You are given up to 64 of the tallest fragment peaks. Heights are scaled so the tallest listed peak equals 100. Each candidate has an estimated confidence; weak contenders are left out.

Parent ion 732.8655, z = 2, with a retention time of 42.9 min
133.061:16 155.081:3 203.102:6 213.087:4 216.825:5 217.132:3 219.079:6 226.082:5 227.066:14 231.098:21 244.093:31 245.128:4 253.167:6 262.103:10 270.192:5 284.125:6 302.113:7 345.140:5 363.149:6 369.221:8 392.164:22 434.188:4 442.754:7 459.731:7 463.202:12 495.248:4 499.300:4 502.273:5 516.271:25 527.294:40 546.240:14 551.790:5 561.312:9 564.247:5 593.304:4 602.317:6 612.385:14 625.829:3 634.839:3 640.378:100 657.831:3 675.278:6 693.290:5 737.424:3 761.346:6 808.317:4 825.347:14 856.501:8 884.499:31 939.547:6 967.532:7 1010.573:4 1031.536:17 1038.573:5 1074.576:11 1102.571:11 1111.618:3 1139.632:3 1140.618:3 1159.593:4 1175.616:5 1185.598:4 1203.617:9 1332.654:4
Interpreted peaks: 133.061: y1 | 203.102: internal-TE-28 | 213.087: internal-TE-18 | 217.132: internal-PF-28 | 219.079: internal-M(ox)A | 231.098: internal-TE | 244.093: y2-18 | 245.128: internal-PF | 253.167: b2-17 | 262.103: y2 | 270.192: b2 | 345.140: y3-18 | 363.149: y3 | 369.221: b6(2+) | 392.164: internal-PFM(ox) | 434.188: y4 | 442.754: b7(2+) | 463.202: internal-PFM(ox)A | 499.300: a4 | 516.271: b8(2+) | 527.294: b4 | 551.790: b9(2+) | 564.247: internal-PFM(ox)AT | 593.304: b10-18(2+) | 602.317: b10(2+) | 612.385: a5 | 640.378: b5 | 657.831: b11-18(2+) | 693.290: internal-PFM(ox)ATE | 761.346: y7-64 | 808.317: y7-17 | 825.347: y7 | 856.501: a7 | 884.499: b7 | 967.532: b8-64 | 1031.536: b8 | 1038.573: b9-64 | 1074.576: a9 | 1102.571: b9 | 1203.617: b10 | 1332.654: b11
Possible identities: {"IRQELPFM(ox)ATEN": "99%"}
Chemical formula: C63H101N17O21S; Calculated monoisotopic mass: 1463.7079 Da; Mass error: +5.9 ppm; Taxon: Homo sapiens; Precursor neutral mass: 1463.716 Da; Peptide ends: one end was not made by the enzyme; Order taken from the database: I1-R2, Q3-E4

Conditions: Derived from Homo sapiens. Protease used: trypsin. Fragmentation was carried out by HCD, with Q Exactive as the instrument.